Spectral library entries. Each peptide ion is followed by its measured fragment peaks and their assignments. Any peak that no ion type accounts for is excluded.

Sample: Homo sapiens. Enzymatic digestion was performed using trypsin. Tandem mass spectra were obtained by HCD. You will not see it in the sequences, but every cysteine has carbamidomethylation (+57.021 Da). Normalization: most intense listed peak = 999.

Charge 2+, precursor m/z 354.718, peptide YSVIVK
peak(545.368, 439) = y5
peak(527.358, 18) = y5-H2O
peak(458.335, 164) = y4
peak(399.262, 38) = int(SVIV)
peak(359.266, 138) = y3
peak(350.172, 20) = b3
peak(332.162, 50) = b3-H2O
peak(312.229, 11) = int(VIV)
peak(300.193, 206) = int(SVI)
peak(282.182, 13) = int(SVI-H2O)
peak(251.103, 67) = b2
peak(246.182, 289) = y2
peak(233.093, 26) = b2-H2O
peak(228.171, 41) = y2-H2O
peak(223.108, 188) = a2
peak(213.160, 93) = int(VI)
peak(187.108, 91) = int(SV)
peak(185.165, 68) = int(VI-CO)
peak(159.113, 37) = int(SV-CO)
peak(147.113, 162) = y1
peak(136.076, 999) = imm Y
peak(130.087, 71) = y1-NH3
peak(129.103, 89) = y1-H2O
Confidence: secure, 99%

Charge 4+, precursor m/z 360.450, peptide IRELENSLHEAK
peak(684.368, 196) = y6
peak(597.335, 179) = y5
peak(528.279, 172) = int(RELE)
peak(512.320, 524) = b4
peak(484.324, 307) = a4
peak(484.252, 635) = y4
peak(399.235, 852) = b3
peak(371.241, 667) = a3
peak(347.192, 214) = y3
peak(329.182, 313) = y3-H2O
peak(270.192, 337) = b2
peak(267.109, 459) = int(HE)
peak(253.166, 496) = b2-NH3
peak(249.098, 139) = int(HE-H2O)
peak(218.151, 355) = y2
peak(147.113, 999) = y1
peak(130.087, 649) = y1-NH3
peak(129.103, 888) = y1-H2O
peak(110.072, 791) = imm H
Confidence: probable, 90%

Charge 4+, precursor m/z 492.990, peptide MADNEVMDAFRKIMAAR
peak(826.929, 89) = y14++ isotope
peak(826.429, 63) = y14++
peak(769.410, 137) = y13++
peak(760.402, 47) = y13-H2O++
peak(704.885, 449) = y12++
peak(660.264, 38) = b6
peak(655.351, 999) = y11++
peak(646.843, 66) = y11-NH3++
peak(613.311, 54) = y16+++
peak(589.830, 573) = y10++
peak(561.322, 50) = y5
peak(561.201, 158) = b5
peak(544.175, 49) = b5-NH3
peak(532.316, 423) = y9++
peak(496.797, 85) = y8++
peak(448.237, 117) = y4
peak(437.235, 64) = y11+++
peak(432.156, 42) = b4
peak(430.158, 61) = int(ADNE)
peak(359.122, 85) = int(DNE)
peak(317.197, 32) = y3
peak(244.094, 63) = int(NE)
peak(230.079, 80) = int(DN)
peak(203.086, 84) = b2
peak(187.072, 54) = int(AD)
peak(175.120, 90) = y1
peak(175.091, 187) = a2
Confidence: probable, 90%